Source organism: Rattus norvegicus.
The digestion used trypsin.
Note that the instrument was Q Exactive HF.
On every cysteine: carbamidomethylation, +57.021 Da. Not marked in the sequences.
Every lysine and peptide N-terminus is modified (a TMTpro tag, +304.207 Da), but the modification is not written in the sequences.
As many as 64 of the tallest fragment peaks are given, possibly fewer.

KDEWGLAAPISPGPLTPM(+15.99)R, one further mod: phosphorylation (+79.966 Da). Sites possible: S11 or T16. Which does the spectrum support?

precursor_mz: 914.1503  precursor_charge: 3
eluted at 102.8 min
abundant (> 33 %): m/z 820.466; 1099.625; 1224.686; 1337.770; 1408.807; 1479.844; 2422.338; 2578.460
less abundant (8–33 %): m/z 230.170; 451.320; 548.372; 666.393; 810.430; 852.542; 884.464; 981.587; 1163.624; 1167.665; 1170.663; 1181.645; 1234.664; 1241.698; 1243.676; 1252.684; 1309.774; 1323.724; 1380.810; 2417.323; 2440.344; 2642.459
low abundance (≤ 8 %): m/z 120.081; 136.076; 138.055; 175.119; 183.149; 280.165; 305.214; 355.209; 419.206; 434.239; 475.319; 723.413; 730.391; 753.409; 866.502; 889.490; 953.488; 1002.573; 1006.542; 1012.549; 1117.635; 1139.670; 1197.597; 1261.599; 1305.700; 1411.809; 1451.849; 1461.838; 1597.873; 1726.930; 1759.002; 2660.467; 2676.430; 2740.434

There is a fit between y6+ at 730.391 and y8+ at 884.464 and S11, and none between y6+ at 730.391 and y8+ at 884.464 and T16. Localized to S11: KDEWGLAAPIS(+79.97)PGPLTPM(+15.99)R.

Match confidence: almost certain
Interpreted peaks: {"y1+": 175.119, "cleaved tag": 305.214, "y3-CH4SO+": 355.209, "y3+": 419.206, "y6-CH4SO+": 666.393, "y7-CH4SO+": 723.413, "y6+": 730.391, "y8-CH4SO+": 820.466, "b2+": 852.542, "y8+": 884.464, "y9-H3PO4+": 953.488, "b3+": 981.587, "a4+": 1139.670, "y11-H3PO4+": 1163.624, "b4+": 1167.665, "y11-CH4SO+": 1197.597, "b5+": 1224.686, "y12-H3PO4+": 1234.664, "y11+": 1261.599, "y13-H3PO4+": 1305.700, "a6+": 1309.774, "b6+": 1337.770, "a7+": 1380.810, "b7+": 1408.807, "a8+": 1451.849, "b8-H2O+": 1461.838, "b8+": 1479.844, "b11-H3PO4+": 1759.002, "precursor+": 2740.434}